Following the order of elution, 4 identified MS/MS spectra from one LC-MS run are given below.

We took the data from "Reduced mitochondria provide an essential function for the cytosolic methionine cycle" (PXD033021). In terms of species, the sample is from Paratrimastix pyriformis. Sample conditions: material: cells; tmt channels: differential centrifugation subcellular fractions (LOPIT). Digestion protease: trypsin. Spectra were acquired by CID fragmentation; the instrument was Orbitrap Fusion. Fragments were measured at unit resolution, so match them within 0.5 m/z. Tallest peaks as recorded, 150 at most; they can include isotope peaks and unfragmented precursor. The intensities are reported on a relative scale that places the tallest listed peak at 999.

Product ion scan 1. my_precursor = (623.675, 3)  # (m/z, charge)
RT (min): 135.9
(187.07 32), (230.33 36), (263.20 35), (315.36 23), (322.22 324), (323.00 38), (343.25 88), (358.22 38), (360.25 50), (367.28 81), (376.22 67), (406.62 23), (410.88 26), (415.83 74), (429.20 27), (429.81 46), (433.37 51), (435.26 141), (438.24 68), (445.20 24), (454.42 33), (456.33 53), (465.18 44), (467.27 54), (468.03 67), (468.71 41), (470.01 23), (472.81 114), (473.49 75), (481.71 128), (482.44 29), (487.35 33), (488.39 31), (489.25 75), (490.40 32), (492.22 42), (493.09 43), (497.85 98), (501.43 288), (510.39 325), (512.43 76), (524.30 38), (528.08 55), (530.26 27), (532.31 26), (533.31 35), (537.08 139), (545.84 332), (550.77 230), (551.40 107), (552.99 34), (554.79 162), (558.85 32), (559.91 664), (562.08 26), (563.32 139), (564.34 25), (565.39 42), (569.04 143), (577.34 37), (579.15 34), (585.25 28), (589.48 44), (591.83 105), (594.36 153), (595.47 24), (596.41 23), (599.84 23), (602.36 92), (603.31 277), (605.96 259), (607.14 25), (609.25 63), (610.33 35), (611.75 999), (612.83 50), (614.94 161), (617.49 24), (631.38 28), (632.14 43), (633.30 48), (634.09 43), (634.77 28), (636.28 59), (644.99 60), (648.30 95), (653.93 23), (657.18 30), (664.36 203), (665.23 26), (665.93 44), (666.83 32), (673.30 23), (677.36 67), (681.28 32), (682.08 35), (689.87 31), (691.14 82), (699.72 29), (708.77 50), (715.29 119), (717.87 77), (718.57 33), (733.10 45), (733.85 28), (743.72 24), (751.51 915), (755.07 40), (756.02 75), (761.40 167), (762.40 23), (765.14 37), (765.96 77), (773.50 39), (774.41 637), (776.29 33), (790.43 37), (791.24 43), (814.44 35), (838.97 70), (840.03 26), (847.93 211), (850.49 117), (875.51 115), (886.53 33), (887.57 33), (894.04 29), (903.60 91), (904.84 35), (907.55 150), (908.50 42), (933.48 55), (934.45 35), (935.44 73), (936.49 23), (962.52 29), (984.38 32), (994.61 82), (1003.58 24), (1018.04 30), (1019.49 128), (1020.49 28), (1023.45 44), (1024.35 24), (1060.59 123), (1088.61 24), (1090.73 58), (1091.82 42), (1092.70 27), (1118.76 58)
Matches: {"(tmt)-LW(kyn)DINSGVSTQLFR": "good"}
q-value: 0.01
Peak identities: 322.22: y2; 435.26: y3; 563.32: y4; 664.36: y5; 751.51: y6; 850.49: y7; 907.55: y8; 994.61: y9; 497.85: y9++; 554.79: y10++; 611.75: y11++; 343.25: b1; 533.31: b2; 648.30: b3; 761.40: b4; 875.51: b5; 962.52: b6; 481.71: b6++; 1019.49: b7; 510.39: b7++; 559.91: b8++; 603.31: b9++; 774.41: b12++; 847.93: b13++; 545.84: y10-H2O++; 602.36: y11-H2O++; 501.43: b7-H2O++; 550.77: b8-H2O++; 594.36: b9-H2O++; 564.34: y4 isotope; 665.23: y5 isotope; 762.40: b4 isotope; 908.50: y8 isotope; 1020.49: b7 isotope

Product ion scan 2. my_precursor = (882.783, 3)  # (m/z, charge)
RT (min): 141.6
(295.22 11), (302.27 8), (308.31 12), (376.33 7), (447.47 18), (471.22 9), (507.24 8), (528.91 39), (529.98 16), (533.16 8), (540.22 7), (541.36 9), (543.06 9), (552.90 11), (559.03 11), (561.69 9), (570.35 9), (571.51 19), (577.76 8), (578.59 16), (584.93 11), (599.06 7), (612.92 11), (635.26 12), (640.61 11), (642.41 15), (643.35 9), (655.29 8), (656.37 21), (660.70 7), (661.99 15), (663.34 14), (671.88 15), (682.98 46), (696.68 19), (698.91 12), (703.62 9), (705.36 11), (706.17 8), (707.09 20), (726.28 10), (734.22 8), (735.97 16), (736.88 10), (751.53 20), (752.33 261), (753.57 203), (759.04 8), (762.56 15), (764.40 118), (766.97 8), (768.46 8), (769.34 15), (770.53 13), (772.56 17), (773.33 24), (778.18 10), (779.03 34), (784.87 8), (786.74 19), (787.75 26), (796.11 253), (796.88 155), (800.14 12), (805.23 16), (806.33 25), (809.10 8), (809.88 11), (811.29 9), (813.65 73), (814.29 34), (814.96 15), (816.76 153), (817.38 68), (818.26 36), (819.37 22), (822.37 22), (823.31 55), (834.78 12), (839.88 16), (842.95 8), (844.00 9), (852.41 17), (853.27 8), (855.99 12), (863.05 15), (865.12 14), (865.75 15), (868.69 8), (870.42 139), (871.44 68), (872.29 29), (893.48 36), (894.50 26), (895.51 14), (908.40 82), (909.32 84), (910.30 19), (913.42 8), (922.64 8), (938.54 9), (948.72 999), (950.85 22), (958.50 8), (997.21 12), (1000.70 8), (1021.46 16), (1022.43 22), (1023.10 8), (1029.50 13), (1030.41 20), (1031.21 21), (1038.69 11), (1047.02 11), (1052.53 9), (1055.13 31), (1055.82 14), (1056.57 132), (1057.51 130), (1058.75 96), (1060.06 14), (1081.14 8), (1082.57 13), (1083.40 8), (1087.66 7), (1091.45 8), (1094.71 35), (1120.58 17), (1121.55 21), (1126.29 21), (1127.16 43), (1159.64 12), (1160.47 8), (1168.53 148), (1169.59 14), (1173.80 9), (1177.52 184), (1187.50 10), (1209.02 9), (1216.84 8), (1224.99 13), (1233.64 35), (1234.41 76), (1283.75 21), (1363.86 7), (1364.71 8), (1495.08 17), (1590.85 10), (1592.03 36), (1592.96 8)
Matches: {"(tmt)-GGYQEEYPPLYVLRPDGSTLY": "firm"}
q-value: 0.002
Peak identities: 752.33: y7; 908.40: y8; 1283.75: y11; 796.11: y14++; 764.40: b5; 893.48: b6; 1056.57: b7; 813.65: b12++; 870.42: b13++; 1126.29: b18++

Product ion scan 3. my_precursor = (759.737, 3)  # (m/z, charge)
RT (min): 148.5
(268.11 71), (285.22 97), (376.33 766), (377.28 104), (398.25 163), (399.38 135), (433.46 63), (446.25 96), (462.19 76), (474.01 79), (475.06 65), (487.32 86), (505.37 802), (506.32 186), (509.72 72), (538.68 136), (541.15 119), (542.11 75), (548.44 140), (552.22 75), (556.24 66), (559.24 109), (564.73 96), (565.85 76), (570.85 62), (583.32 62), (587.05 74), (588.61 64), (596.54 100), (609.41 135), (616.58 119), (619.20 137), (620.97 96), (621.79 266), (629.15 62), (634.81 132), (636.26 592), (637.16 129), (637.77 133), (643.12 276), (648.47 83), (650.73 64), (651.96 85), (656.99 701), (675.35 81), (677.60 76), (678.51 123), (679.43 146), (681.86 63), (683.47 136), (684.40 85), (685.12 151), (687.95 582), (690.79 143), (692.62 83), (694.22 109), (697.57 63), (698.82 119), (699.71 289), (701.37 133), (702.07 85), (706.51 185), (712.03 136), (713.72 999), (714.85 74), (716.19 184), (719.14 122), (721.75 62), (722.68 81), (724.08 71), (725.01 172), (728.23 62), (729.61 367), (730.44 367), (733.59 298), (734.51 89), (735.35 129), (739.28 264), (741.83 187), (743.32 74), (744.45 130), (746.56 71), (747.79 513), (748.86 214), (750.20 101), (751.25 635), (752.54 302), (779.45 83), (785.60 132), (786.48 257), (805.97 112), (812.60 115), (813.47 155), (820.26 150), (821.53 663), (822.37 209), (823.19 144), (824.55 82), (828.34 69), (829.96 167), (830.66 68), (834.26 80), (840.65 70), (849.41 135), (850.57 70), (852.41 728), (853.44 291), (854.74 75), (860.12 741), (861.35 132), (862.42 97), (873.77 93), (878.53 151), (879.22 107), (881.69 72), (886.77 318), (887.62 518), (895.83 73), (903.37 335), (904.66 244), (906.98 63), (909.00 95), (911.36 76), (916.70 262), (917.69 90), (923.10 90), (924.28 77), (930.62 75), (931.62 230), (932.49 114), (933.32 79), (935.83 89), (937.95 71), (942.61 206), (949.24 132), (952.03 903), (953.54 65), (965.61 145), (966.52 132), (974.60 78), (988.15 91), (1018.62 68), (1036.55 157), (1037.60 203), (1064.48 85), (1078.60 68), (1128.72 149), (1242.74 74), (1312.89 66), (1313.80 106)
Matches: {"FHLPNFFPQLALTDMEK(tmt)": "firm"}
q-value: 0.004
Peak identities: 376.33: y1; 505.37: y2; 636.26: y3; 751.25: y4; 852.41: y5; 965.61: y6; 1036.55: y7; 687.95: y10++; 285.22: b2; 398.25: b3; 609.41: b5; 903.37: b7; 564.73: b9++; 656.99: b11++; 713.72: b12++; 821.53: b14++; 886.77: b15++; 739.28: b6-NH3; 377.28: y1 isotope; 506.32: y2 isotope; 637.16: y3 isotope; 853.44: y5 isotope

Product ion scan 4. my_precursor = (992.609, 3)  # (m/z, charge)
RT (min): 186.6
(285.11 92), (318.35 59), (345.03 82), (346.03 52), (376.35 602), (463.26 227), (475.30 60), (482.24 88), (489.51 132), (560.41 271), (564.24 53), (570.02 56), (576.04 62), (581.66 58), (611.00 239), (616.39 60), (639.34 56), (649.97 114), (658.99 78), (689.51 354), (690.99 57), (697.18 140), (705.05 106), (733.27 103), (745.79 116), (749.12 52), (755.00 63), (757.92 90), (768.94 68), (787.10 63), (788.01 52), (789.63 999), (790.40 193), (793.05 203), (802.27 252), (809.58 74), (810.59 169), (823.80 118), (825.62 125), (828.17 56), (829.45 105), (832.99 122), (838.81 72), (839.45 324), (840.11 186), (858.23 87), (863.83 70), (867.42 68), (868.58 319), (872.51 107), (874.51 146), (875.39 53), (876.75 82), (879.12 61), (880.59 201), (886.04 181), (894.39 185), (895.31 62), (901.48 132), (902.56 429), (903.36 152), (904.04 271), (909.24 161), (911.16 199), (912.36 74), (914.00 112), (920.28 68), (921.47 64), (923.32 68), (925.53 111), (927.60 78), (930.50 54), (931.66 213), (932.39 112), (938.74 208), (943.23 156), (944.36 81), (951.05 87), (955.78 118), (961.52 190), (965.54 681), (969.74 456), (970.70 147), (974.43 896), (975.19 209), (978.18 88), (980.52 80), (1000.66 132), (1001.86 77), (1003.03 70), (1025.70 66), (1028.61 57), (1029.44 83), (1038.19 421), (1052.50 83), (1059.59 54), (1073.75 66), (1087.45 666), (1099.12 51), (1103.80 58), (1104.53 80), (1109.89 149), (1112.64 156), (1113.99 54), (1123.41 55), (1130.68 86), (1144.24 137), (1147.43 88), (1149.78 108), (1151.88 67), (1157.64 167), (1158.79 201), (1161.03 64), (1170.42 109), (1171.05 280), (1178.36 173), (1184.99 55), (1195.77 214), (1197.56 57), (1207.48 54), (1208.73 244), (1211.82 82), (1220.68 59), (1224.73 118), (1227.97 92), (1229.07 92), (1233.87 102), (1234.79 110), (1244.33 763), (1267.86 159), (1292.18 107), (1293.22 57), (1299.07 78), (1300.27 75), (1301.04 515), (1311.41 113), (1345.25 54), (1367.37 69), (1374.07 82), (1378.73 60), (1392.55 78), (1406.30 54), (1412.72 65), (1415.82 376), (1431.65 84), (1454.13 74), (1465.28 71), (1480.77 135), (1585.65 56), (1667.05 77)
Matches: {"(tmt)-AIAGNIVPAIAATN(deam)AVAGGLVVIEAIK(tmt)": "good", "(tmt)-AIAGNIVPAIAATNAVAGGLVVIEAIK(tmt) as its M+1 isotope": "speculative"}
Deamidation and a 13C precursor both add about 1 Da.
Peak identities, taking the likeliest candidate: 376.35: y1; 489.51: y2; 560.41: y3; 689.51: y4; 901.48: y6; 1000.66: y7; 649.97: y11++; 914.00: y17++; 1104.53: y21++; 868.58: b7; 965.54: b8; 1149.78: b10; 697.18: b13++; 839.45: b16++; 932.39: b19++; 1038.19: b21++; 1087.45: b22++; 1144.24: b23++; 1244.33: b25++; 1301.04: b26++; 1667.05: y15-H2O; 1208.73: b24++ or y23-H2O++; 1001.86: y7 isotope